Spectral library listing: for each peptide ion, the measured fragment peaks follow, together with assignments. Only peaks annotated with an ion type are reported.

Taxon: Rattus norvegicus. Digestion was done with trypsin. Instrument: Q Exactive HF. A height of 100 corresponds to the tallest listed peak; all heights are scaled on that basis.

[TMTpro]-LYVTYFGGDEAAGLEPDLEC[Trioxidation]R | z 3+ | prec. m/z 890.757
120.081; 47 [F immonium] / 136.076; 60 [Y immonium] / 158.092; 3 [y1-NH3] / 175.119; 46 [y1] / 199.108; 4 [int. EP-CO]
201.123; 3 [int. VT] / 213.087; 4 [int. PD] / 227.102; 4 [int. EP] / 230.077; 5 [int. GGD] / 245.077; 9 [int. DE]
302.098; 3 [int. GDE] / 305.214; 10 [tag ion] / 326.113; 27 [y2] / 326.171; 4 [int. PDL] / 359.120; 5 [int. GGDE]
377.146; 13 [int. FGGD] / 390.304; 4 [a1] / 418.298; 18 [b1] / 437.145; 22 [y3-H2O] / 455.155; 4 [y3]
455.212; 3 [int. LEPD] / 568.240; 16 [y4] / 581.362; 23 [b2] / 680.431; 35 [b3] / 683.267; 7 [y5]
762.309; 8 [y6-H2O] / 763.468; 45 [b4-H2O] / 780.319; 100 [y6] / 781.478; 49 [b4] / 916.547; 9 [a5]
926.531; 34 [b5-H2O] / 944.542; 55 [b5] / 1063.619; 5 [a6] / 1091.611; 29 [b6] / 1148.633; 15 [b7]
1205.654; 6 [b8] / 1302.664; 3 [b9-H2O] / 1320.682; 7 [b9]
Chance of being right: 0.90

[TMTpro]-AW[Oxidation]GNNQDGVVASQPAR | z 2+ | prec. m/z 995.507
169.098; 2 [int. PA] / 175.119; 13 [y1] / 305.214; 9 [tag ion] / 326.182; 13 [y3-NH3] / 343.209; 12 [y3]
348.257; 8 [a1] / 376.251; 29 [b1] / 471.269; 5 [y4] / 558.299; 7 [y5] / 578.326; 13 [b2]
629.336; 13 [y6] / 635.347; 5 [b3] / 728.405; 12 [y7] / 749.390; 9 [b4] / 863.433; 7 [b5]
884.494; 100 [y9] / 963.496; 4 [a6] / 981.509; 3 [y10-H2O] / 986.500; 9 [precursor-H2O 2+] / 991.491; 5 [b6]
999.523; 10 [y10] / 1089.492; 3 [b7-NH3] / 1106.518; 22 [b7] / 1127.579; 7 [y11] / 1163.543; 5 [b8]
1224.595; 3 [y12-NH3] / 1234.612; 4 [a9] / 1241.625; 9 [y12] / 1262.609; 12 [b9] / 1338.639; 3 [y13-NH3]
1355.669; 7 [y13] / 1361.677; 7 [b10] / 1395.663; 2 [y14-NH3] / 1412.690; 29 [y14] / 1432.715; 4 [b11]
1519.744; 3 [b12] / 1614.760; 24 [y15] / 1629.792; 2 [b13-H2O]
Chance of being right: 0.90